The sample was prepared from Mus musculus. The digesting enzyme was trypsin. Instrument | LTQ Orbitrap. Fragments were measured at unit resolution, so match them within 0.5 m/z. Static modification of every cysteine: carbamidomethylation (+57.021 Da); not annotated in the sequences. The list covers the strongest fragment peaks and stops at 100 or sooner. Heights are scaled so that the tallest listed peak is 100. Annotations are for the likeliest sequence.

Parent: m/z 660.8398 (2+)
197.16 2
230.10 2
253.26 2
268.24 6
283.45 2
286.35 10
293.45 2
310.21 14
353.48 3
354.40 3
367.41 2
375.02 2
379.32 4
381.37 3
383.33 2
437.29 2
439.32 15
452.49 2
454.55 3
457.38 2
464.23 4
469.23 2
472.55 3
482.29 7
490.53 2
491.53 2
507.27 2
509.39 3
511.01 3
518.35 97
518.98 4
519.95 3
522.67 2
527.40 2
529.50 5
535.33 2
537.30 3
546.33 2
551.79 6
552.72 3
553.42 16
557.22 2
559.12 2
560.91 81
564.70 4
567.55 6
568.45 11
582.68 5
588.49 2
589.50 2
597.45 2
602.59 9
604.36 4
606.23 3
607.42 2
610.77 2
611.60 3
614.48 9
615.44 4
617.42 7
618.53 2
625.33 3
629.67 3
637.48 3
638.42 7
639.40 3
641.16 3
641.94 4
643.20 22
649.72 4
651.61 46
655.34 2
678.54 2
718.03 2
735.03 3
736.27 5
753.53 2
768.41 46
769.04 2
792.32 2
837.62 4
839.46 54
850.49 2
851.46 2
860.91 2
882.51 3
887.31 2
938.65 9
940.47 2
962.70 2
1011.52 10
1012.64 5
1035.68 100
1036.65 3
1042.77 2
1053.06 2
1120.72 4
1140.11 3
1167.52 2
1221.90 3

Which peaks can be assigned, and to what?
268.24 -> b3-18, 286.35 -> b3, 310.21 -> y2, 383.33 -> b4, 439.32 -> y3, 464.23 -> b5-18, 482.29 -> b5, 518.35 -> y9^2, 535.33 -> b6-18, 553.42 -> b6, 568.45 -> y4, 602.59 -> y11-18^2, 651.61 -> prec-18^2, 655.34 -> y5, 753.53 -> b8, 768.41 -> y6, 839.46 -> y7, 882.51 -> b9, 938.65 -> y8, 1011.52 -> b10, 1012.64 -> b10+i, 1035.68 -> y9, 1036.65 -> y9+i

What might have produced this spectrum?
VGEPVALSEEER(+6)
Match confidence: almost certain
Other candidates: nothing close

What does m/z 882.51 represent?
You are looking at b9 at m/z 882.51, which corresponds to the first 9 residues (VGEPVALSE), charge 1+.

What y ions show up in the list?
y2, y3, y4, y5, y6, y7, y8 and y9.